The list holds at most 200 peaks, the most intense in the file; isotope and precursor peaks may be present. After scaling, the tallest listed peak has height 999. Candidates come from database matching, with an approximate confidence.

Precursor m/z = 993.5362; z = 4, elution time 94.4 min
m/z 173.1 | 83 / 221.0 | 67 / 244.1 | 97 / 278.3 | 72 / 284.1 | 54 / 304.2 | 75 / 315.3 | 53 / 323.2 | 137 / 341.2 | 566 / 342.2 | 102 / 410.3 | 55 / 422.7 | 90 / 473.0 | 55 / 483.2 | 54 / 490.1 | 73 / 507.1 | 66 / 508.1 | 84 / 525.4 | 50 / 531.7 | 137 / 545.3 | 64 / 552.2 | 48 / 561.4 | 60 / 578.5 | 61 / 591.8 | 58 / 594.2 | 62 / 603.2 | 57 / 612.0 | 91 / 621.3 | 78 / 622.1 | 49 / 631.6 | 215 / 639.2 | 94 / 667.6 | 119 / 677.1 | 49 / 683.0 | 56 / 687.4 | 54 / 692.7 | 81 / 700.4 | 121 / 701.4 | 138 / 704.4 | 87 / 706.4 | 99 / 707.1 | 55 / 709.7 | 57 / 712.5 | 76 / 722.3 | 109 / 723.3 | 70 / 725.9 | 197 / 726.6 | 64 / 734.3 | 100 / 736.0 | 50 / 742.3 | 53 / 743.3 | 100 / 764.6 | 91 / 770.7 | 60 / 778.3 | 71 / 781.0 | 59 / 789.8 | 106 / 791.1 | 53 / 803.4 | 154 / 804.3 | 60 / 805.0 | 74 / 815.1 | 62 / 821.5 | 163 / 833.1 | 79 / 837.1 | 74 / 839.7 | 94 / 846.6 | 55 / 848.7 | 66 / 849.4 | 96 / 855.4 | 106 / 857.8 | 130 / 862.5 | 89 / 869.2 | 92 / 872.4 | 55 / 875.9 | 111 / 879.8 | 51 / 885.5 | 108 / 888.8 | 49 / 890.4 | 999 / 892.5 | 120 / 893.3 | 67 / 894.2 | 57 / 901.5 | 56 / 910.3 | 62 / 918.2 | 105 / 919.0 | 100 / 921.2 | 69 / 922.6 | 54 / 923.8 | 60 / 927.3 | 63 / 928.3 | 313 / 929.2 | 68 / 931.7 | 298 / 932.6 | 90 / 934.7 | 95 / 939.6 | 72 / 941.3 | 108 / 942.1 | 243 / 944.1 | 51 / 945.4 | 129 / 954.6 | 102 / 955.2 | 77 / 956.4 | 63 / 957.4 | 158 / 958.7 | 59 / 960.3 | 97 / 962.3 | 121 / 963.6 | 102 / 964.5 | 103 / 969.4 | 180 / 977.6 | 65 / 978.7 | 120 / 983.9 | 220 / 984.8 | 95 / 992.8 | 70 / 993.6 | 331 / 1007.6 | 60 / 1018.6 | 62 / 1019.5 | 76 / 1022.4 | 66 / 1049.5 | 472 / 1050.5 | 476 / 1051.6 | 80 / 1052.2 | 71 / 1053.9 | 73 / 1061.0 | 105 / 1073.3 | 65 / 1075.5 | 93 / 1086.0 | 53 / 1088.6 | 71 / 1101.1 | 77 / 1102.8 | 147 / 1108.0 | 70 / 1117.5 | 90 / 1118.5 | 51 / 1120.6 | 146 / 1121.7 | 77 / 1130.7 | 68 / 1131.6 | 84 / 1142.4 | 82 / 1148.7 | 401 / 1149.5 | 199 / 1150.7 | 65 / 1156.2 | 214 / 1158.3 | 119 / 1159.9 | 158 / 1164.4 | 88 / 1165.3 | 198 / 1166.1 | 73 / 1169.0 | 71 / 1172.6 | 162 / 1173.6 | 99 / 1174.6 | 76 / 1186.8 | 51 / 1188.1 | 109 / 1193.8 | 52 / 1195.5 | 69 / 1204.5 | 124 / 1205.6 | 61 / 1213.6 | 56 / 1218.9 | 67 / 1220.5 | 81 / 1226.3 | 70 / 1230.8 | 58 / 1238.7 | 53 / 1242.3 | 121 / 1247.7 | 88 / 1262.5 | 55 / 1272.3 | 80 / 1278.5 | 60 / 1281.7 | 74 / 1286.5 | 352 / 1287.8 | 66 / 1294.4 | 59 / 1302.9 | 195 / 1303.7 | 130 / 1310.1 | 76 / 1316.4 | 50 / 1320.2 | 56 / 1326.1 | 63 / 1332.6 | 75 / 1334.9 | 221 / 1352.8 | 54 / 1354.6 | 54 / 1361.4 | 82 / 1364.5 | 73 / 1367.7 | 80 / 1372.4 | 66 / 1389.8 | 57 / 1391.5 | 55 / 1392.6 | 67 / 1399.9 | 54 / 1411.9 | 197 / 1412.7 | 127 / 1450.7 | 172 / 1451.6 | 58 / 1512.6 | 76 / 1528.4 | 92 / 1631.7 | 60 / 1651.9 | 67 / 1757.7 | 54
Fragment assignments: {"244.1": "y2", "341.2": "y3", "742.3": "y6", "855.4": "y7", "1450.7": "y12", "725.9": "y12^2", "1286.5": "y23^2", "1334.9": "y24^2", "890.4": "y24^3", "1411.9": "y26^2", "1050.5": "y29^3", "1117.5": "y31^3", "621.3": "b6", "722.3": "b7", "821.5": "b8", "934.7": "b9", "1049.5": "b10", "1148.7": "b11", "1399.9": "b14", "700.4": "b14^2", "323.2": "y3-18", "704.4": "b7-18", "173.1": "a2", "1120.6": "a11", "1149.5": "b11 iso1", "1451.6": "y12 iso1"}
Proposed sequence: TVAVHLTVLDVPGPPTGPINILDVTPEHMTISWQPPK isolated at M+1 - 0.90
Molecular formula: C182H289N45O52S

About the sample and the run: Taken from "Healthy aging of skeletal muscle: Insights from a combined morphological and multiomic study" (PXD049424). Organism: Homo sapiens. The sample: material: skeletal muscle biopsy; clinical group: healthy (no neuromuscular disorder); extract: whole tissue protein lysate, tryptic digest. Protein cleavage by trypsin. These are HCD spectra acquired on Orbitrap Fusion Lumos. MS2 resolution: low (0.5 m/z tolerance).